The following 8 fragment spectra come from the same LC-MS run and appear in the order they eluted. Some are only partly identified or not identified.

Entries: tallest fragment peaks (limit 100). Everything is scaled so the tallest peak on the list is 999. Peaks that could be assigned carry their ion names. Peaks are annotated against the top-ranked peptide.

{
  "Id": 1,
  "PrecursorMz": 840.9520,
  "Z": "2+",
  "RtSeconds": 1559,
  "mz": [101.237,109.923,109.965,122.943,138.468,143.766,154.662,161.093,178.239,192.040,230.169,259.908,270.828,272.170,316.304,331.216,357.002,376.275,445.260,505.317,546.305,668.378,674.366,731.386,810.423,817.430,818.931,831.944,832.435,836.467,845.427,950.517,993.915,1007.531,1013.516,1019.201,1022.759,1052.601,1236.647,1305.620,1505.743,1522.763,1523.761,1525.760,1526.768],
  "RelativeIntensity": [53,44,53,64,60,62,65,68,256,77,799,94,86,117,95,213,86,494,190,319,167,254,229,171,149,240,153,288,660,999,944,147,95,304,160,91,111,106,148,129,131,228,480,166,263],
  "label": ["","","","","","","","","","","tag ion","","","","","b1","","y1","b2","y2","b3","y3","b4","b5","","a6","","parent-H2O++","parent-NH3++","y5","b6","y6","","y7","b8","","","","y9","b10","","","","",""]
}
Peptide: (+229.16)-TNTQGNPAYEK(+229.16) [confident, 99%]
Mods: a TMT 6/10/11-plex tag on the N-terminus and a TMT 6/10/11-plex tag on K11 | Molecular formula: C67[13C]8H119N17[15N]2O24 | Backbone bonds with an ion: 9 of 10 | From protein: Acyl-coenzyme A oxidase (ACOX2, A0ABI7YSE2) | Organism: Felis catus | Observed mass: 1679.889 Da

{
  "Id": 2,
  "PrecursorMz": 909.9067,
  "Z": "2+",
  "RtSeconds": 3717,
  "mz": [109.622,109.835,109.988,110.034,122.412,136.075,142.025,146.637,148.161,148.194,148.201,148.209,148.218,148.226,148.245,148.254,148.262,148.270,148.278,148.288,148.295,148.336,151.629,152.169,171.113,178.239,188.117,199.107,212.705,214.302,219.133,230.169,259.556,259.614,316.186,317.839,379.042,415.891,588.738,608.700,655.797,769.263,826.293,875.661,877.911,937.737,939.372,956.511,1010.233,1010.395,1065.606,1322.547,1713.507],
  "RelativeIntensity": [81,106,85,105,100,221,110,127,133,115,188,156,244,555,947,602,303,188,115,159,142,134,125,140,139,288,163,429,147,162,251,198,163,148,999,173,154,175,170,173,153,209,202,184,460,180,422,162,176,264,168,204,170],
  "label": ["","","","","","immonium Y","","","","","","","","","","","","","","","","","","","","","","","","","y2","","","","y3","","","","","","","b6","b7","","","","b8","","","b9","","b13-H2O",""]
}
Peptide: DQNNHC(+57.02)GIATAASYPTV [probable, 85%]
Mods: carbamidomethylation on C6 | Molecular formula: C75H115N23O28S | Backbone bonds with an ion: 6 of 16 | From protein: Cathepsin L1 (LOC101086605, A0ABI7WP54) | Organism: Felis catus | Observed mass: 1817.799 Da

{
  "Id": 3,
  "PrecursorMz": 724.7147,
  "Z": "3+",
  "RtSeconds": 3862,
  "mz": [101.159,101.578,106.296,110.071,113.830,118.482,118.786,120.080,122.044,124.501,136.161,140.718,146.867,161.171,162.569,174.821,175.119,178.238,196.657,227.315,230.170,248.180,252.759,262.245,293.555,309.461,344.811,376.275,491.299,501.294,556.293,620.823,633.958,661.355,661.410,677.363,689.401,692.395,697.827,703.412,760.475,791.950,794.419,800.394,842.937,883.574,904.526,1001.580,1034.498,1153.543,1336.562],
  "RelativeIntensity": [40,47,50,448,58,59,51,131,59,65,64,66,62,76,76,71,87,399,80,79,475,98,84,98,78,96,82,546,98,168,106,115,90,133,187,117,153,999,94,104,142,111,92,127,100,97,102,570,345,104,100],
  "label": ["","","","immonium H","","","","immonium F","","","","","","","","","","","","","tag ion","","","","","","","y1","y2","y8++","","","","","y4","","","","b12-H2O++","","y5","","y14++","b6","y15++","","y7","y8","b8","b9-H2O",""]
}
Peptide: (+229.16)-EEPGASFSHPGSVGLDK(+229.16) [confident, 99%]
Mods: a TMT 6/10/11-plex tag on the N-terminus and a TMT 6/10/11-plex tag on K17 | Molecular formula: C90[13C]8H152N22[15N]2O31 | Backbone bonds with an ion: 10 of 16 | Observed mass: 2171.122 Da

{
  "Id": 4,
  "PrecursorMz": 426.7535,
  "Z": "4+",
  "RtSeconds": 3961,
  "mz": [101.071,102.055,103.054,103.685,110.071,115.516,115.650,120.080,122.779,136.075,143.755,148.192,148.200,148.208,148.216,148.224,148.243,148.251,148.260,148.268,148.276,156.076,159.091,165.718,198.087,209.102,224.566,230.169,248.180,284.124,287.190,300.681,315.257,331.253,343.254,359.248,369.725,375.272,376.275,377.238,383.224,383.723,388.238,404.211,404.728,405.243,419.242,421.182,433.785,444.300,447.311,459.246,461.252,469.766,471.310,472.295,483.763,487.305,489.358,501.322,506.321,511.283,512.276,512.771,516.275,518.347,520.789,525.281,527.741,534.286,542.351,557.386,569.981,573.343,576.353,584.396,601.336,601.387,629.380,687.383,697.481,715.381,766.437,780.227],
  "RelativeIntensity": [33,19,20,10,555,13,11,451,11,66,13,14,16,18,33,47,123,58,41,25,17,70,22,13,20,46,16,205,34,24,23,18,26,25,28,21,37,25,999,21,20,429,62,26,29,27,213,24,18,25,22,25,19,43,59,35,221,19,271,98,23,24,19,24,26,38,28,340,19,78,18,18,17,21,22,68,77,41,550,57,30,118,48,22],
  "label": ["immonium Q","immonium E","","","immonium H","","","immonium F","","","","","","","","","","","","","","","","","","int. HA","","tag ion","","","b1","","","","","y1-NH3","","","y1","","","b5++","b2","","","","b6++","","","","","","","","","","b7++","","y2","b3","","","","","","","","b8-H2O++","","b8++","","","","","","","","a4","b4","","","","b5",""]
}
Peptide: (+229.16)-GTLQHAETFLK(+229.16) with an M+1 precursor [confident, 99%]
Mods: a TMT 6/10/11-plex tag on the N-terminus and a TMT 6/10/11-plex tag on K11 | Molecular formula: C72[13C]8H129N17[15N]2O21 | Backbone bonds with an ion: 10 of 10 | From protein: Cystathionine gamma-lyase (CTH, A0ABI7Y2U1) | Organism: Felis catus | Observed mass: 1702.985 Da (M+1 peak)

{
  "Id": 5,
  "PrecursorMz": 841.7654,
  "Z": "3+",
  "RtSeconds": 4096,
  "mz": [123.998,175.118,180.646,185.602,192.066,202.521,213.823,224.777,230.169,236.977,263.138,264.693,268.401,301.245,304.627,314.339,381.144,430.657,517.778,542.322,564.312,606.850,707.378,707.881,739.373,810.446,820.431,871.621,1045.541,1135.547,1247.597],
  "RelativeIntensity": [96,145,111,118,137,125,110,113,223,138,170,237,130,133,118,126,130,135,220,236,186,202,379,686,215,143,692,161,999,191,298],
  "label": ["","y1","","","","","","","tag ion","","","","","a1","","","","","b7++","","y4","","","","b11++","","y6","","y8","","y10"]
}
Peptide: (+229.16)-VRETM(+15.99)TALQSDPQQQELFR with an M+1 precursor [likely, 75%]
Observed mass: 2522.274 Da (M+1 peak)

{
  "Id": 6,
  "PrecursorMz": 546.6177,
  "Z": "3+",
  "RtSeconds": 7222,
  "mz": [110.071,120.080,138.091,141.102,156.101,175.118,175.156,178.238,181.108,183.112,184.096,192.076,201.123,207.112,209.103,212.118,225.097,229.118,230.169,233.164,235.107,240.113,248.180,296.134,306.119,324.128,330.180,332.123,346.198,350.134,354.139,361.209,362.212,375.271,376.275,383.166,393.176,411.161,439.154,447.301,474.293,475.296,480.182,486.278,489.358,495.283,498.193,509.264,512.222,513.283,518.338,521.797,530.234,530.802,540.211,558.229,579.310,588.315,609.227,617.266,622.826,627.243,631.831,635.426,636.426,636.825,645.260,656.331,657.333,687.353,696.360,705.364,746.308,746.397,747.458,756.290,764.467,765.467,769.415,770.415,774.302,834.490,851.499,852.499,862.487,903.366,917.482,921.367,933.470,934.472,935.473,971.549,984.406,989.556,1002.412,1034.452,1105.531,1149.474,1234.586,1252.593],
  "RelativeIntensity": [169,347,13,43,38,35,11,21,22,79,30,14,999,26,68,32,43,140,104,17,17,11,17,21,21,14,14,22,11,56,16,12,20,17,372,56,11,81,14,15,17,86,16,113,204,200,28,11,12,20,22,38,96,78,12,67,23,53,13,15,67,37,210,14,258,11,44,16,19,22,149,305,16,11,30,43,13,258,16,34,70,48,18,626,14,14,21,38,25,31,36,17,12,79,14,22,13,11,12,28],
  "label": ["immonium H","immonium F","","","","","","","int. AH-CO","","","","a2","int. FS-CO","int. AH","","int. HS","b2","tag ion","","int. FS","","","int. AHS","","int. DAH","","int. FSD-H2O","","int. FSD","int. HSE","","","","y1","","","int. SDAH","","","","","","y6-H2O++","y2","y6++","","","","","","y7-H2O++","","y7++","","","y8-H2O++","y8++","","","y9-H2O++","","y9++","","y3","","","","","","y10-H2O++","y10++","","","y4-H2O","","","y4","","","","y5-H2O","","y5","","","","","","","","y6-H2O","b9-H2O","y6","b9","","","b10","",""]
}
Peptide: DLFSDAHSEFLK(+229.16) [confident, 99%]
Mods: a TMT 6/10/11-plex tag on K12 | Molecular formula: C72[13C]4H113N16[15N]O23 | Backbone bonds with an ion: 10 of 11 | From protein: Protein disulfide-isomerase (PDIA3, A0ABI8ACP4) | Organism: Felis catus | Observed mass: 1636.831 Da

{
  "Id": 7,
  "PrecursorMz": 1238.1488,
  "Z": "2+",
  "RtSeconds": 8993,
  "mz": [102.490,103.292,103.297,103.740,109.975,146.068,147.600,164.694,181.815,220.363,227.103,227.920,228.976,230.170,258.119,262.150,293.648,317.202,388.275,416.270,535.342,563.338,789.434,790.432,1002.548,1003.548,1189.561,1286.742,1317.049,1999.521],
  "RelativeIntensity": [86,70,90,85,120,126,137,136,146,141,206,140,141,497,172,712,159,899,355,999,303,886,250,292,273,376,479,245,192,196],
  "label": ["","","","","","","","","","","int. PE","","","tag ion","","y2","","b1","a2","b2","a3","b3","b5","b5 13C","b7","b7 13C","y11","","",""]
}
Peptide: (+229.16)-SVFPEVNIVAPGIC(+57.02)IGNTDSR with an M+1 precursor [probable, 90%]
Mods: a TMT 6/10/11-plex tag on the N-terminus and carbamidomethylation on C14 | Molecular formula: C105[13C]4H177N28[15N]O34S | Backbone bonds with an ion: 7 of 20 | From protein: Peptidase M20 dimerisation domain-containing protein (PM20D1, A0ABI7XTH0) | Organism: Felis catus | Observed mass: 2474.283 Da (M+1 peak)

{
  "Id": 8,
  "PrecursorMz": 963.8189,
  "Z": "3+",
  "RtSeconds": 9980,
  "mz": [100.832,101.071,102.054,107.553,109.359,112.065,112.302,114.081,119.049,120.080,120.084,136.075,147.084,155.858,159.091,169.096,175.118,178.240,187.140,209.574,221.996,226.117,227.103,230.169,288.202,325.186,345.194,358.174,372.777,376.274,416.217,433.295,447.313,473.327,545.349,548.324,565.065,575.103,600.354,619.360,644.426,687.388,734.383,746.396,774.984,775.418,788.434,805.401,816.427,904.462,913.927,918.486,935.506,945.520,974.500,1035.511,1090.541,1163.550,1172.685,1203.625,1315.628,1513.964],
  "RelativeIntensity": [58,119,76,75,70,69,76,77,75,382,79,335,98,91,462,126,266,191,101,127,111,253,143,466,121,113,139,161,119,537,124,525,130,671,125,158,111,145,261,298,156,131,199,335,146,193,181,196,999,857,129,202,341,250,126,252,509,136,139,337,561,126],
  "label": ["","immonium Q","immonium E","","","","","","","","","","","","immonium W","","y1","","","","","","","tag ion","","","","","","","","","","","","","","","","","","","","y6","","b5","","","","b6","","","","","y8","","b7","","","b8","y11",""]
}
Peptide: (+229.16)-VDLSMEWIQELPEDLDVC(+57.02)IAQR with an M+1 precursor [probable, 90%]
Mods: a TMT 6/10/11-plex tag on the N-terminus and carbamidomethylation on C18 | Molecular formula: C123[13C]4H203N30[15N]O41S2 | Backbone bonds with an ion: 8 of 21 | From protein: Exocyst complex component 8 (EXOC8, A0ABI7XLJ6) | Organism: Felis catus | Observed mass: 2888.435 Da (M+1 peak)

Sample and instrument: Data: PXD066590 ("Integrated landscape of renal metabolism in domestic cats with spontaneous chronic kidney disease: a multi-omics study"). Sample species: Felis catus. Sample conditions: material: kidney cortex. Proteins were digested with trypsin. Instrument = Orbitrap Fusion Lumos.